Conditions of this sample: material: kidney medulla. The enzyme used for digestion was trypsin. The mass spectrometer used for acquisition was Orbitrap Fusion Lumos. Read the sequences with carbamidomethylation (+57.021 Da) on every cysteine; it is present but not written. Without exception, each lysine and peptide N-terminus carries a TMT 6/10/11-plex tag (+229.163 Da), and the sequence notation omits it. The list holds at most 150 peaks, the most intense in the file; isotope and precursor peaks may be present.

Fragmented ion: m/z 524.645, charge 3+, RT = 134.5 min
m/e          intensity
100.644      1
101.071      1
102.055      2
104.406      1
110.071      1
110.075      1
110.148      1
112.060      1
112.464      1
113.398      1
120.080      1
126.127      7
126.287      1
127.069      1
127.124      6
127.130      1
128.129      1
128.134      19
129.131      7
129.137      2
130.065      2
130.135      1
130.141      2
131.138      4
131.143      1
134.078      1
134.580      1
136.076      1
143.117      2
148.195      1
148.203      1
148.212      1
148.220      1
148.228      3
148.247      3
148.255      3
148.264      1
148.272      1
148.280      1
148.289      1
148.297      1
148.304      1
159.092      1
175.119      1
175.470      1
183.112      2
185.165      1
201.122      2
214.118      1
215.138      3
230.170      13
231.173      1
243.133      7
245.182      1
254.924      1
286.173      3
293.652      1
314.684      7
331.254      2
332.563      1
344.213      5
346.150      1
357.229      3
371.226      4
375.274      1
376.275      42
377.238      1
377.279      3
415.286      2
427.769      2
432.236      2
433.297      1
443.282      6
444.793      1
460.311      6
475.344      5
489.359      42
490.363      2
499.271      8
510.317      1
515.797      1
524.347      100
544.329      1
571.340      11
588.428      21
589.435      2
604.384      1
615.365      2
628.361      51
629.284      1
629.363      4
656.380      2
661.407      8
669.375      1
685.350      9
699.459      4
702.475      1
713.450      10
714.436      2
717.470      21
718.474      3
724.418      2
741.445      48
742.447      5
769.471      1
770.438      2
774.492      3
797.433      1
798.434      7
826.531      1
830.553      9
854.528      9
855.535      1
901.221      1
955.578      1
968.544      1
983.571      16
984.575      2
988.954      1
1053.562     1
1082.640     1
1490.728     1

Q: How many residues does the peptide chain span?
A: Residue count: 10.

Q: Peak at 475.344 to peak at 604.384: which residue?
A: Observed difference: 129.040. Matching residue: glutamate (E). Residue mass: 129.043.

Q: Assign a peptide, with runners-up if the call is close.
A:
#1 GPDWILGEVK (99%)

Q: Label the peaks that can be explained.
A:
* 376.28 = y1
* 128.13 = reporter ion
* 230.17 = cleaved tag
* 685.35 = b4
* 661.41 = y4
* 499.27 = b3
* 129.13 = reporter ion
* 798.43 = b5
* 126.13 = reporter ion
* 127.12 = reporter ion
* 475.34 = y2
* 131.14 = reporter ion
* 774.49 = y5
* 377.28 = y1 M+1
* 102.06 = imm E
* 770.44 = a5
* 129.14 = reporter ion
* 130.14 = reporter ion
* 159.09 = imm W
* 604.38 = y3
* 127.13 = reporter ion
* 128.13 = reporter ion
* 231.17 = cleaved tag M+1
* 968.54 = b7
* 130.14 = reporter ion
* 131.14 = reporter ion
Probably co-isolated: NVQGIIEVLK, charge 3, m/z 524.34; its peaks: b2 443.28, y2 489.36, b3 571.34, y3 588.43, b4 628.36, y4 717.47, b5 741.45, y5 830.55, b6 854.53, b7 983.57, b8 1082.64